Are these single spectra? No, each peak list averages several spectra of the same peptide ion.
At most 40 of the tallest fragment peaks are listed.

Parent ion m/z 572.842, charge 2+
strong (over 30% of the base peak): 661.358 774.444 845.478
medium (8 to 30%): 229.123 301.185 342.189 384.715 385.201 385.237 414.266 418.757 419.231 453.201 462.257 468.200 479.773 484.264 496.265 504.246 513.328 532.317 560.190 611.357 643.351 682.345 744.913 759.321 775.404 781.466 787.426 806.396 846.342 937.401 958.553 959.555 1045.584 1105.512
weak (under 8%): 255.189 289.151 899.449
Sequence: VSIALELLMR
Confidence in the match: 99%
Formula: C51H93N13O14S
Monoisotopic mass: 1143.6686 Da
Matched intensity: 51%
Bonds covered: 7 of 9
Order taken from the database: L8-R10
Fragment assignments: 419.23 y3 | 532.32 y4 | 661.36 y5 | 774.44 y6 | 845.48 y7 | 958.55 y8 | 479.77 y8++ | 1045.58 y9 | 643.35 y5-H2O | 385.24 internal SIAL

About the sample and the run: The analysed material came from Zea mays. Fragmentation by CID.